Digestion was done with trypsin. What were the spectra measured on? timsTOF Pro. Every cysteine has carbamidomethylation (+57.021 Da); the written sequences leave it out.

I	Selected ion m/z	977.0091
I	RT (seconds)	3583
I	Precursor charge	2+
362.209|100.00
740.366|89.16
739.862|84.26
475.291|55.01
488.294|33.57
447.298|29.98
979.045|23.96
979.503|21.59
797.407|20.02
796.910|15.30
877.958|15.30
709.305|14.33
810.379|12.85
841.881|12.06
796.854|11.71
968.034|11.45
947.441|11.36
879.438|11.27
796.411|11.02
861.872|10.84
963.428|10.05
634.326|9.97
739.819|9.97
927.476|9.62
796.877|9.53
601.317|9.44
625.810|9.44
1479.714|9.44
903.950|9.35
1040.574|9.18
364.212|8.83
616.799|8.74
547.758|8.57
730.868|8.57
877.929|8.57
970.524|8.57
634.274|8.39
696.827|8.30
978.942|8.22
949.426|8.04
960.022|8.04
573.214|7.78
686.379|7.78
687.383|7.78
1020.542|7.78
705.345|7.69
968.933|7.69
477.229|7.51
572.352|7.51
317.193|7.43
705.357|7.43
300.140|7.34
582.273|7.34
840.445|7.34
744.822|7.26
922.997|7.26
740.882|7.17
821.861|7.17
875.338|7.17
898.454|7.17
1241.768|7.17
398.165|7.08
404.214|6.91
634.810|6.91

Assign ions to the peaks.
362.209: b3+, 447.298: a4+, 475.291: b4+, 488.294: y4+, 572.352: b5+, 582.273: int. PNPSW, 625.810: y11-NH3++, 634.326: y11++, 686.379: b6+, 730.868: y13-H2O++, 739.862: y13++, 740.366: y13++ iso1, 796.411: y14++, 796.910: y14++ iso1, 797.407: y14++ iso2, 840.445: y7+, 877.929: y15++, 879.438: y8-H2O+, 903.950: b16++, 927.476: y16++

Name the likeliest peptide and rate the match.
VVYLPNPSWGNHTPIMK
ID confidence: 0.99
Alternative assignments: none

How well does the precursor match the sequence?
Error +3.0 ppm vs. calculated m/z 977.0062.

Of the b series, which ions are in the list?
b3, b4, b5, b6 and b16.